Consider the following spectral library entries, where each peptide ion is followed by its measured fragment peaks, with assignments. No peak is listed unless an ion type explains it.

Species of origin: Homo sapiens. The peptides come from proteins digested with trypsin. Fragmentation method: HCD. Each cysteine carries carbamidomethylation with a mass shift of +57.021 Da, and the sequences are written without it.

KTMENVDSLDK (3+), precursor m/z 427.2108
129.102 54 y1-H2O
130.086 19 y1-NH3
147.113 32 y1
173.128 9 SL-CO internal
201.123 10 SL internal
244.130 10 y2-H2O
262.139 58 y2
361.190 14 b3
375.223 22 y3
462.255 62 y4
490.233 21 b4
559.270 23 y5-H2O
577.283 100 y5
587.250 65 b5-NH3
604.277 34 b5
676.349 13 y6
Confidence: secure, 99%

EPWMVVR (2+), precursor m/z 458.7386
158.092 3 y1-NH3
159.092 70 Imm-W
175.119 39 y1
199.108 6 a2
209.092 49 b2-H2O
257.161 4 y2-NH3
274.187 61 y2
290.132 8 WM-CO internal
318.126 5 WM internal
337.178 33 y5-NH3++
345.691 6 y5++
373.256 81 y3
394.217 11 y6++
395.171 97 b3-H2O
504.296 88 y4
526.212 8 b4-H2O
690.376 100 y5
Confidence: secure, 99%

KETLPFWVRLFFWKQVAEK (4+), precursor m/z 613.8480
120.082 24 Imm-F
129.103 100 y1-H2O
130.087 19 y1-NH3
147.113 19 y1
159.092 34 Imm-W
187.145 30 TL-CO internal
215.139 14 TL internal
240.135 17 b2-H2O
258.146 16 b2
347.192 17 y3
446.265 15 y4
556.312 13 y5-H2O
557.297 15 y5-NH3
574.323 40 y5
609.593 47 precursor-NH3++++
609.841 73 precursor-NH3++++ isotope
610.092 59 precursor-NH3++++ 2nd isotope
661.036 47 y15+++
661.369 76 y15+++ isotope
702.415 27 y6
709.406 14 b11++
769.429 16 b18+++
775.946 11 y12++
868.993 24 y13++
875.980 18 b13++
888.496 12 y7
942.526 14 y14++
943.027 22 y14++ isotope
991.050 59 y15++
Confidence: secure, 99%